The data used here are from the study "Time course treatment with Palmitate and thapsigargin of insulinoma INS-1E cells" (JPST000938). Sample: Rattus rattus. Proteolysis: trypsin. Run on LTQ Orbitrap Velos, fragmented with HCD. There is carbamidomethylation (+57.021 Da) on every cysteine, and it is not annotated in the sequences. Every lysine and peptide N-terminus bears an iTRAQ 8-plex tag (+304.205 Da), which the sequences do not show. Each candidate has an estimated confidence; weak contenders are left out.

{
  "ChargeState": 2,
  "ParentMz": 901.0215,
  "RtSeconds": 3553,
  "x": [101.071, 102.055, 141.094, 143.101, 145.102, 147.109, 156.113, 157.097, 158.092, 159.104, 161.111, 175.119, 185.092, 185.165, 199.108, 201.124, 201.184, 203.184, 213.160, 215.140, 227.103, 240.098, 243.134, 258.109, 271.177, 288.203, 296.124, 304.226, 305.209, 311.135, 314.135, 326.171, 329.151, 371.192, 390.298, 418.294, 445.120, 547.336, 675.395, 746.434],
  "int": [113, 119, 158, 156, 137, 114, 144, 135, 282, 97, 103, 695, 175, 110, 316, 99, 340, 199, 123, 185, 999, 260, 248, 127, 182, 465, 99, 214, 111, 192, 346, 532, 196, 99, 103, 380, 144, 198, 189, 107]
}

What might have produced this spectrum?
#1 LEQALSPEVLELR, confident

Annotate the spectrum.
- imm Q, 101.071
- imm E, 102.055
- y1-NH3, 158.092
- y1, 175.119
- y2-NH3, 271.177
- y2, 288.203
- internal-SPE-H2O, 296.124
- cleaved tag, 305.209
- internal-SPE, 314.135
- internal-PEV, 326.171
- a1, 390.298
- b1, 418.294
- b2, 547.336
- b3, 675.395
- b4, 746.434

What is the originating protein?
BolA-like protein 1 (Bola1, A0A8I6AAH7, Rattus norvegicus), residues 40 to 52.

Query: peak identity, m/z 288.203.
mz=288.203; ion=y2; description=the last 2 residues (LR), charge 1+

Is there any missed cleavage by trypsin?
It has none.

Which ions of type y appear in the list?
y1 and y2.